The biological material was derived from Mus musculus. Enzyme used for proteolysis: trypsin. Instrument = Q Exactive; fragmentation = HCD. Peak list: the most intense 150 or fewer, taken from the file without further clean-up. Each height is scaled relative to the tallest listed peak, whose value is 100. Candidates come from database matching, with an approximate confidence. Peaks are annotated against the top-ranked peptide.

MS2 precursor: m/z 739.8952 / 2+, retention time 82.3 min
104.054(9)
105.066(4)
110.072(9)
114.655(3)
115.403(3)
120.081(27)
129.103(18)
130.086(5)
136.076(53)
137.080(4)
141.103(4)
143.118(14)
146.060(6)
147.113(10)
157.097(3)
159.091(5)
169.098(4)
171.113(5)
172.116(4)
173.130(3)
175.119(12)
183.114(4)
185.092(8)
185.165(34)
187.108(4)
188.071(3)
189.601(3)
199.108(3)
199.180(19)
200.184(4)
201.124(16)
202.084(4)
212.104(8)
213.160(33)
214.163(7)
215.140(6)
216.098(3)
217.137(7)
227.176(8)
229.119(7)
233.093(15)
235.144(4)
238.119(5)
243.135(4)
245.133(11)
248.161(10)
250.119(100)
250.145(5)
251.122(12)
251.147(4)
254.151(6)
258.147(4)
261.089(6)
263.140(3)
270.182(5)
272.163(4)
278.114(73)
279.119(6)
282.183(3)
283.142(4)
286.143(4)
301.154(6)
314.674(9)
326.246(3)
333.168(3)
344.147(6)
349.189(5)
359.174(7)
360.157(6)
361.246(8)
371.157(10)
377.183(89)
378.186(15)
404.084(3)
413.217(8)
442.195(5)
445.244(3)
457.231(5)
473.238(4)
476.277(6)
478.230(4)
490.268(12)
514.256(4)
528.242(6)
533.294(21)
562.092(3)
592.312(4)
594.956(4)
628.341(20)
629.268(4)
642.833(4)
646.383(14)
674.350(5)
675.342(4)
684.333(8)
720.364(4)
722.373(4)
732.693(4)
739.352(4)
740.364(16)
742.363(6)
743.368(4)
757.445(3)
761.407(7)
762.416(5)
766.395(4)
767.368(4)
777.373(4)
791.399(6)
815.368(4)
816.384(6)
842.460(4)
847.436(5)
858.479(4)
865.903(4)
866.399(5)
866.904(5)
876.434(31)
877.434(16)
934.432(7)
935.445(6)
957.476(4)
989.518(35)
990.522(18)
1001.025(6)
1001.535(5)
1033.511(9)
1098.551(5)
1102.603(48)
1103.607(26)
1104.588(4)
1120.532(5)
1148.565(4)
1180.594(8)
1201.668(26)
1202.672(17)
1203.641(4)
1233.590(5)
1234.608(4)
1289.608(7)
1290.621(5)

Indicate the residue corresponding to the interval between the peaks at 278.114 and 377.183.
The residue mass of valine (V) is 99.068, which matches the gap of 99.069.

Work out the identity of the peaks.
147.113 is y1 +K | 248.161 is y2 +T | 361.246 is y3 +I | 476.277 is y4 +D | 533.294 is y5 +G | 646.383 is y6 +I | 761.407 is y7 +D | 876.434 is y8 +D | 989.518 is y9 +I | 1102.603 is y10 +L | 1201.668 is y11 +V | 278.114 is b2 +NY | 377.183 is b3 +V | 490.268 is b4 +L | 129.103 is y1-H2O | 130.086 is y1-NH3 | 261.089 is b2-NH3 | 359.174 is b3-H2O | 360.157 is b3-NH3 | 473.238 is b4-NH3 | 816.384 is b7-NH3 | 250.119 is a2 | 349.189 is a3 | 143.118 is internal-IG-CO | 171.113 is internal-IG | 185.165 is internal-VL-CO | 199.180 is internal-LI-CO | 201.124 is internal-ID-CO | 213.160 is internal-VL | 215.140 is internal-IT | 227.176 is internal-LI | 229.119 is internal-ID | 235.144 is internal-YV-CO | 263.140 is internal-YV | 286.143 is internal-DIG | 326.246 is internal-VLI | 344.147 is internal-IDD | 457.231 is internal-LIDD | 136.076 is immonium Y | 137.080 is immonium Y isotope | 200.184 is internal-LI-CO isotope | 214.163 is internal-VL isotope | 251.122 is a2 isotope | 279.119 is b2 isotope | 378.186 is b3 isotope | 762.416 is y7 isotope | 877.434 is y8 isotope | 990.522 is y9 isotope | 1103.607 is y10 isotope | 1202.672 is y11 isotope

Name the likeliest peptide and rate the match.
NYVLIDDIGDITK
Chance of being right: 0.99

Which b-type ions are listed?
b2, b3 and b4.

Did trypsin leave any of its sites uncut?
The peptide contains none.

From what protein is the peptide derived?
Protein piccolo (Pclo, Q9QYX7), residues 3973 to 3985.